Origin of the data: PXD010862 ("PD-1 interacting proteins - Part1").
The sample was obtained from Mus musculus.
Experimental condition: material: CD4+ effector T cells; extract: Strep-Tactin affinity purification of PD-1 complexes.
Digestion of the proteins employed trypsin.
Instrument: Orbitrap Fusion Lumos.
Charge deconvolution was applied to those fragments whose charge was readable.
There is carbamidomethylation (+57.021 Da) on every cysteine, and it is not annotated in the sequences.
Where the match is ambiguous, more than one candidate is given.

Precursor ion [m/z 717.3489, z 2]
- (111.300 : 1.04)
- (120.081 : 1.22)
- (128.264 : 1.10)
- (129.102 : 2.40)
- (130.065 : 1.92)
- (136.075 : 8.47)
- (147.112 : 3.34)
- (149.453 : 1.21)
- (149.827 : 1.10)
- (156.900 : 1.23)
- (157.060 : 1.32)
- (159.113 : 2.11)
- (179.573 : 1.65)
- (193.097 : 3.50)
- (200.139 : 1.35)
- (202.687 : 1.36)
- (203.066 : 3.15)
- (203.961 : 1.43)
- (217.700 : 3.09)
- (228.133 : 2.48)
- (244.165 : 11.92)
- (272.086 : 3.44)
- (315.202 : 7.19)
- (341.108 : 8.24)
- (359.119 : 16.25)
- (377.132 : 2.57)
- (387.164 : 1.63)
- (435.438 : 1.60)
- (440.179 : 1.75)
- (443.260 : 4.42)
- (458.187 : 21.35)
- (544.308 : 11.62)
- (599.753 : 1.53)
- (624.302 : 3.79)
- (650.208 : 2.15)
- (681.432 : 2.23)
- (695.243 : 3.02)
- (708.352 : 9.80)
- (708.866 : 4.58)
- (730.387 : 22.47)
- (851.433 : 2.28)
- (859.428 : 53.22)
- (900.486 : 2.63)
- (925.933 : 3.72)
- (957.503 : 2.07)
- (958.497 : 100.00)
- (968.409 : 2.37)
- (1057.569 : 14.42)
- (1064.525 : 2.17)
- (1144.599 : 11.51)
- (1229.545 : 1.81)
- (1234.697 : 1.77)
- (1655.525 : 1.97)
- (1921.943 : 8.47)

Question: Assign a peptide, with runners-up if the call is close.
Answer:
1. DSSSVVEWTQAPK [0.99]

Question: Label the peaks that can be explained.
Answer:
y1-H2O 129.102
y1 147.112
b2 203.066
y2 244.165
b3-H2O 272.086
y3 315.202
b4-H2O 359.119
b4 377.132
y4 443.260
b5-H2O 458.187
y5 544.308
y6 730.387
y7 859.428
y8 958.497
y9 1057.569
y10 1144.599

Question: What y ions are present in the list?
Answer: y1, y2, y3, y4, y5, y6, y7, y8, y9 and y10.

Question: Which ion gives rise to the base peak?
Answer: The annotation at m/z 958.497 is y8, which stands for the last 8 residues (VEWTQAPK), charge 1+.